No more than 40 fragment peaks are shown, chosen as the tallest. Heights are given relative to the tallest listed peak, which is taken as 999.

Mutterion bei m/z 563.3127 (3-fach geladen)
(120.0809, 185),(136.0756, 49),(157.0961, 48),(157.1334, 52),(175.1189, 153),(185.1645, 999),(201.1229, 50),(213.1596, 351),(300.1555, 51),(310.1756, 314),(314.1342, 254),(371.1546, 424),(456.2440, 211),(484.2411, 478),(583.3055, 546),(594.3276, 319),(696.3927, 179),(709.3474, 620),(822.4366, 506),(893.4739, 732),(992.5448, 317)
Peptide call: VLPSEGIVALDNGIYK (confidence 0.99)
Mods: none
Precursor error: -1.8 ppm
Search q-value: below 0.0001
Source protein: Acetolactate synthase (PP_1157, Q877U6)
Residues: 369-384
Species: Pseudomonas putida
Observed mass: 1686.916 Da
Order not shown by the fragments: V1-L2, P3-G6, N12-I14, Y15-K16
Labelled peaks:
136.08,imm Y
185.16,a2+
213.16,b2+
300.16,internal EGI
310.18,y2+
314.13,internal PSE
371.15,internal PSEG
484.24,internal PSEGI
583.31,b6+
594.33,y5+
696.39,b7+
709.35,y6+
822.44,y7+
893.47,y8+
992.54,y9+

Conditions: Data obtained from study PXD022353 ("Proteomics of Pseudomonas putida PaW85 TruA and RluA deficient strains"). Source organism: Pseudomonas putida KT2440. Recorded for this sample: strain: PaW85 (KT2440 isogenic); material: whole cells; genotype: rluA deletion; medium: M9 glucose + casamino acids; time: mid-log phase. Proteolysis: trypsin. MS/MS acquired on LTQ Orbitrap XL.